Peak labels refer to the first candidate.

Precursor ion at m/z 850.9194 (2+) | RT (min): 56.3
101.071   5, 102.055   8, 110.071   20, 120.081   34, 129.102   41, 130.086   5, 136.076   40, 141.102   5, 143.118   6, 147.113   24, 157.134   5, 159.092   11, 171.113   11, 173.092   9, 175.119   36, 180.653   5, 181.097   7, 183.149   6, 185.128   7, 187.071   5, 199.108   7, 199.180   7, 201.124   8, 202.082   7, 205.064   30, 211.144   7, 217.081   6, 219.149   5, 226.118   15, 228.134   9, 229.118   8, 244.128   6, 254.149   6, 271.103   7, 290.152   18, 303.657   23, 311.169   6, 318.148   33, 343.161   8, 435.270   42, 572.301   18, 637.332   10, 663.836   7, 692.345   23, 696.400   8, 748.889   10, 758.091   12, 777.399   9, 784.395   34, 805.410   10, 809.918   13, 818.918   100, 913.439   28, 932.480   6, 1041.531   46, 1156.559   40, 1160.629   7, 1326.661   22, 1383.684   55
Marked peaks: 818.918: p-CH4SO++, 1383.684: y12, 1041.531: y8, 435.270: y3, 1156.559: y9, 175.119: y1, 120.081: immonium F, 784.395: y6, 318.148: b3, 205.064: b2, 913.439: y7, 692.345: y12++, 1326.661: y11, 290.152: a3, 171.113: internal GI, 748.889: y13++, 637.332: y5, 228.134: internal GIG, 777.399: y14++, 201.124: internal LD-CO, 343.161: internal GGLD, 102.055: immonium E, 229.118: internal LD, 663.836: y11++, 311.169: b4-CH4SO, 143.118: internal GI-CO, 254.149: b3-CH4SO, 244.128: internal DK
Possible peptides:
* M(ox)GIGGLDKEFSDIFR - 99%
Mods: oxidation on M1 | Molecular formula: C75H117N19O24S | Precursor mass error: +0.2 ppm | Share of listed intensity explained: 65% | Bonds covered: 11 of 14 | Measured neutral mass: 1699.824 Da | Stretches of unproven order: G5-L6, S11-D12, I13-F14

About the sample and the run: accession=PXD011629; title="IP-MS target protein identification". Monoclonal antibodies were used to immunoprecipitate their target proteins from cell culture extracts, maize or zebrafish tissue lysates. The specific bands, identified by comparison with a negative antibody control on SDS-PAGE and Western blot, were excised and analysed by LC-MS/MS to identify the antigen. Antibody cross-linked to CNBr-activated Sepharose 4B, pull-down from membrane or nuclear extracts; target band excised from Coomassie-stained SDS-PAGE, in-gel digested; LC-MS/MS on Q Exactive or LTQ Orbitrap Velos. Conditions of this sample: material: SDS-PAGE gel band of immunoprecipitate; treatment: immunoprecipitation with monoclonal antibody; extract: antibody pull-down, in-gel digest. Enzymatic digestion was performed using trypsin. Tandem mass spectra were obtained by HCD.